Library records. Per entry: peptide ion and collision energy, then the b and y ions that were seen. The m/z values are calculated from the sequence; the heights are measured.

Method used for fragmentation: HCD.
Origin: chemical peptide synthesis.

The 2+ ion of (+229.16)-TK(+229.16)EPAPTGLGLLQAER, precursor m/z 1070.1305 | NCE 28
> 175.119 31 <y1>
> 304.162 3 <y2>
> 331.218 7 <b1>
> 375.199 4 <y3>
> 503.257 6 <y4>
> 616.341 5 <y5>
> 620.869 3 <b8²⁺>
> 677.411 6 <b9²⁺>
> 688.476 21 <b2>
> 705.922 18 <b10²⁺>
> 729.425 3 <y6>
> 762.464 24 <b11²⁺>
> 786.447 9 <y7>
> 817.518 73 <b3>
> 819.006 16 <b12²⁺>
> 883.035 17 <b13²⁺>
> 899.531 2 <y8>
> 905.025 17 <y15²⁺>
> 914.571 5 <b4>
> 918.553 5 <b14²⁺>
> 956.552 9 <y9>
> 983.075 12 <b15²⁺>
> 985.608 29 <b5>
> 1154.653 32 <y11>
> 1183.709 4 <b7>
> 1225.690 4 <y12>
> 1240.730 3 <b8>
> 1322.743 100 <y13>
> 1353.814 7 <b9>
> 1410.836 5 <b10>
> 1451.785 15 <y14>
> 1523.920 7 <b11>
> 1637.004 5 <b12>
> 1765.062 3 <b13>
> 1809.043 7 <y15>
> 1836.099 2 <b14>
> 1965.142 13 <b15>

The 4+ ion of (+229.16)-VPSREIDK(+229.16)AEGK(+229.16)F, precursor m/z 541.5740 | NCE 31
> 166.086 3 <y1>
> 329.239 26 <b1>
> 335.216 26 <b4²⁺>
> 399.737 8 <b5²⁺>
> 456.279 6 <b6²⁺>
> 461.950 14 <b8³⁺>
> 485.629 6 <b9³⁺>
> 513.793 95 <b7²⁺>
> 528.643 34 <b10³⁺>
> 547.651 3 <b11³⁺>
> 569.355 100 <y6²⁺>
> 580.366 28 <y3>
> 612.352 28 <y12³⁺>
> 626.869 25 <y7²⁺>
> 683.411 15 <y8²⁺>
> 709.408 6 <y4>
> 747.932 15 <y9²⁺>
> 780.445 6 <y5>

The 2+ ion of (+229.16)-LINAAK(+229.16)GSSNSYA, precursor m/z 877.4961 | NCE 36
> 253.118 6 <y2>
> 343.254 100 <b1>
> 456.338 48 <b2>
> 535.360 32 <b6²⁺>
> 563.871 13 <b7²⁺>
> 570.381 48 <b3>
> 607.387 19 <b8²⁺>
> 641.418 29 <b4>
> 650.903 16 <b9²⁺>
> 707.925 55 <b10²⁺>
> 712.456 26 <b5>
> 751.441 52 <b11²⁺>
> 832.972 26 <b12²⁺>
> 1042.537 16 <y8>
> 1113.574 13 <y9>
> 1184.611 10 <y10>
> 1298.654 26 <y11>
> 1411.738 13 <y12>

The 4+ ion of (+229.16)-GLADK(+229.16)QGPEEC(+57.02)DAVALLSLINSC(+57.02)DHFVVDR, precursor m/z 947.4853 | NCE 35
> 175.119 22 <y1>
> 290.146 4 <y2>
> 386.709 3 <y6²⁺>
> 389.214 10 <y3>
> 400.276 4 <b2>
> 471.313 3 <b3>
> 472.302 12 <b5²⁺>
> 488.283 9 <y4>
> 536.332 25 <b6²⁺>
> 564.843 28 <b7²⁺>
> 567.753 5 <y9²⁺>
> 586.340 13 <b4>
> 624.775 7 <y10²⁺>
> 635.351 14 <y5>
> 677.890 24 <b9²⁺>
> 681.317 4 <y11²⁺>
> 737.859 4 <y12²⁺>
> 742.411 22 <b10²⁺>
> 772.410 35 <y6>
> 879.940 68 <b12²⁺>
> 887.437 4 <y7>
> 915.459 100 <b13²⁺>
> 964.993 55 <b14²⁺>
> 1000.512 90 <b15²⁺>
> 1047.468 9 <y8>
> 1057.054 23 <b16²⁺>
> 1113.596 6 <b17²⁺>
> 1134.500 18 <y9>
> 1248.543 45 <y10>
> 1361.627 21 <y11>
> 1474.711 7 <y12>
> 1561.743 16 <y13>
> 1674.827 7 <y14>

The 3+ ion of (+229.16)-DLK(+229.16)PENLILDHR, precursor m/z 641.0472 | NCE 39
> 175.119 26 <y1>
> 312.178 100 <y2>
> 345.197 12 <b1>
> 408.273 10 <b3²⁺>
> 458.281 4 <b2>
> 521.321 7 <b5²⁺>
> 540.289 1 <y4>
> 578.342 22 <b6²⁺>
> 634.884 27 <b7²⁺>
> 653.373 2 <y5>
> 691.426 14 <b8²⁺>
> 747.968 3 <b9²⁺>
> 788.972 2 <y11²⁺>
> 805.482 40 <b10²⁺>
> 815.539 3 <b3>
> 874.011 3 <b11²⁺>
> 880.500 2 <y7>
> 1106.595 7 <y9>

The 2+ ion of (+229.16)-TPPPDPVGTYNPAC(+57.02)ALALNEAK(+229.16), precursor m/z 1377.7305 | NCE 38
> 331.218 100 <b1>
> 376.276 68 <y1>
> 428.271 5 <b2>
> 447.313 50 <y2>
> 576.355 28 <y3>
> 690.398 52 <y4>
> 737.403 56 <b5>
> 803.482 37 <y5>
> 874.520 49 <y6>
> 933.524 7 <b7>
> 987.604 21 <y7>
> 1009.533 7 <y17²⁺>
> 1058.641 17 <y8>
> 1164.099 45 <y20²⁺>
> 1212.625 20 <y21²⁺>
> 1218.671 18 <y9>
> 1368.700 4 <b11>
> 1386.761 37 <y11>
> 1500.804 12 <y12>

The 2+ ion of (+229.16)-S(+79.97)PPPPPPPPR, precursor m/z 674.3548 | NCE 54
> 175.119 99 <y1>
> 272.172 21 <y2>
> 330.695 16 <y6²⁺>
> 369.224 42 <y3>
> 379.221 5 <y7²⁺>
> 397.169 29 <b1>
> 466.277 98 <y4>
> 494.221 10 <b2>
> 563.330 100 <y5>
> 591.274 27 <b3>
> 660.383 62 <y6>
> 757.436 44 <y7>
> 854.488 19 <y8>
> 951.541 8 <y9>

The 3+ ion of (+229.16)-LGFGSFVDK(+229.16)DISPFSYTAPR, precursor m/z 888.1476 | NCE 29
> 343.254 17 <b1>
> 762.927 83 <b10²⁺>
> 805.941 100 <y12²⁺>
> 819.469 33 <b11²⁺>
> 862.985 33 <b12²⁺>
> 938.473 33 <y8>
> 1025.505 17 <y9>
> 1052.561 50 <b8>
> 1138.589 50 <y10>
> 1160.617 50 <b17²⁺>